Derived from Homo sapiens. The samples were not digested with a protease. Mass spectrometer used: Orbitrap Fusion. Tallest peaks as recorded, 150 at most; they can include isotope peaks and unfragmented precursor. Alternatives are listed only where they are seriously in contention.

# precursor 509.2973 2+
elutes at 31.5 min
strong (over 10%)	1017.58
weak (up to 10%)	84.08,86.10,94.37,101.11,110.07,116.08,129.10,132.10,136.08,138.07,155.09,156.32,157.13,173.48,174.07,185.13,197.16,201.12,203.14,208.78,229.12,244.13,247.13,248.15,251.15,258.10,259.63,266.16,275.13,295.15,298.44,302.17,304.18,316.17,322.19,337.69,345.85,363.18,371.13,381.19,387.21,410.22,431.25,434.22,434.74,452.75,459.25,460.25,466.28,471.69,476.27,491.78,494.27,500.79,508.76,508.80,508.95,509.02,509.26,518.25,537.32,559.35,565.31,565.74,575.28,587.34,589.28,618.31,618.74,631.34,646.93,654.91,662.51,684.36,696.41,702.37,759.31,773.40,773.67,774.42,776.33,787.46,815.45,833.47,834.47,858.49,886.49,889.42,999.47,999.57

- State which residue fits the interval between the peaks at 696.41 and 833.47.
  Here the gap is 137.06, a match for histidine (H) with its residue mass of 137.06.

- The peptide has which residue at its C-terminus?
  L/I = leucine or isoleucine.

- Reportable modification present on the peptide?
  Negative.

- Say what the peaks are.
  - y1 +L, 132.10
- y2 +A, 203.14
- y4 +DI, 431.25
- y5 +K, 559.35
- y6 +H, 696.41
- y7 +H, 833.47
- b2 +AL, 185.13
- b3 +H, 322.19
- b4 +H, 459.25
- b5 +K, 587.34
- b6 +D, 702.37
- b7 +I, 815.45
- b8 +A, 886.49
- b3-H2O, 304.18
- b6-H2O, 684.36
- b8-H2O++, 434.74
- a2, 157.13
- a7, 787.46
- a8, 858.49
- precursor, 1017.58
- int(HKD), 381.19
- int(HKDI), 494.27
- int(HHKD), 518.25
- imm L/I, 86.10
- imm K, 101.11
- imm H, 110.07
- y7 iso1, 834.47

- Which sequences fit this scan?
  * ALHHKDIAL | 0.99

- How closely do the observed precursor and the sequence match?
  The calculated value is m/z 509.2956, and the resulting error is +3.3 ppm.